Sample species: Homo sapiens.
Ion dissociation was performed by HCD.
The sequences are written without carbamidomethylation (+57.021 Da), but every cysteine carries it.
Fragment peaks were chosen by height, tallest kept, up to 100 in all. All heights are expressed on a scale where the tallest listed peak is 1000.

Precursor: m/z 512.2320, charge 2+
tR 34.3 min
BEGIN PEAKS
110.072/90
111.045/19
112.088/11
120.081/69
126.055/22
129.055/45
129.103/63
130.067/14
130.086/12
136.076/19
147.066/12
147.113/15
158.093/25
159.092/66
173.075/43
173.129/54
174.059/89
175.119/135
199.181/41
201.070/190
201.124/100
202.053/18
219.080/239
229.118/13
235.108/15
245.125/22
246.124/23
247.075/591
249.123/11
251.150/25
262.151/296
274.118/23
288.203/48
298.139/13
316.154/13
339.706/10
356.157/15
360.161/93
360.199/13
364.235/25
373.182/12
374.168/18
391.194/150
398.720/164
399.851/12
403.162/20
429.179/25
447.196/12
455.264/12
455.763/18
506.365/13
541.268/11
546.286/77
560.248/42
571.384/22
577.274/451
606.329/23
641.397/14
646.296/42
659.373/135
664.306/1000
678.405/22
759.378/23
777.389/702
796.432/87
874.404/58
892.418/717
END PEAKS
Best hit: MDLSWESR (0.99)
Modifications: none
Formula: C43H66N12O15S
Precursor error: +0.3 ppm
Explained intensity: 76%
Bonds covered: 7 of 7
Protein: Ligand-dependent corepressor (LCOR, Q96JN0)
Protein's organism: Homo sapiens
Stretches of unproven order: none
Fragment matches: 175.119 (y1), 262.151 (y2), 391.194 (y3), 577.274 (y4), 664.306 (y5), 777.389 (y6), 892.418 (y7), 247.075 (b2), 360.161 (b3), 447.196 (b4), 158.093 (y1-NH3), 245.125 (y2-NH3), 373.182 (y3-H2O), 374.168 (y3-NH3), 560.248 (y4-NH3), 646.296 (y5-H2O), 759.378 (y6-H2O), 874.404 (y7-H2O), 429.179 (b4-H2O), 219.080 (a2), 173.129 (internal LS-CO), 201.124 (internal LS), 229.118 (internal DL), 246.124 (internal SW-CO), 274.118 (internal SW), 403.162 (internal SWE), 112.088 (imm(R-NH3)), 159.092 (imm(W))